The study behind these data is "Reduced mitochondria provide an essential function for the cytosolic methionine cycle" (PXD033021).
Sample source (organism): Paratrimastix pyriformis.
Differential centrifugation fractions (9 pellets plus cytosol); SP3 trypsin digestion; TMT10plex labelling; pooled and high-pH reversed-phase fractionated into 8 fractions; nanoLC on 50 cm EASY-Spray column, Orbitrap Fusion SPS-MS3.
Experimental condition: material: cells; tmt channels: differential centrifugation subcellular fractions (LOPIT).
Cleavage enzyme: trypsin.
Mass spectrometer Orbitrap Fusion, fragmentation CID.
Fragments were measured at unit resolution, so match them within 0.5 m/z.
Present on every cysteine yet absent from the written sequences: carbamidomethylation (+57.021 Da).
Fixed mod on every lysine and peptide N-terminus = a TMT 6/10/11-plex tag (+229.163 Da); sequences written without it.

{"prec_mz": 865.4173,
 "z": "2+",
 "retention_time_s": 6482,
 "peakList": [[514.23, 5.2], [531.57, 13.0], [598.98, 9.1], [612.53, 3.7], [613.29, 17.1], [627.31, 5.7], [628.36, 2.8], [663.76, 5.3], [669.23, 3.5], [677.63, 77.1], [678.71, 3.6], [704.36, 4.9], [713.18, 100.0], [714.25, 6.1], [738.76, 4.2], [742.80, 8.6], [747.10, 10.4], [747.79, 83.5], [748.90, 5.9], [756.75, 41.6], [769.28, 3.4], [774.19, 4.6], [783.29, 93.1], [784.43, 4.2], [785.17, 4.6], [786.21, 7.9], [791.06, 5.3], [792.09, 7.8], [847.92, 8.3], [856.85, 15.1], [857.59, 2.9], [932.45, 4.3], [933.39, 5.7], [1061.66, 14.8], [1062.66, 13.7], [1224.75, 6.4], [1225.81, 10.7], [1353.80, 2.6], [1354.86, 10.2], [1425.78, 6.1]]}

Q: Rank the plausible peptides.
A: HFLGTFEYEASAE
Posterior probability: 0.99
Other candidates: none

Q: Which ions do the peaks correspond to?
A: 514.23 b2+, 531.57 b7++, 613.29 b8++, 627.31 b3+, 628.36 b3+ isotope, 669.23 y6+, 677.63 b9++, 713.18 b10++, 756.75 b11++, 932.45 b6+, 1061.66 b7+, 1224.75 b8+, 1353.80 b9+

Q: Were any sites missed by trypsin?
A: There are none.

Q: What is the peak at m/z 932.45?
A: That peak, m/z 932.45, is b6+: the first 6 residues (HFLGTF), charge 1+.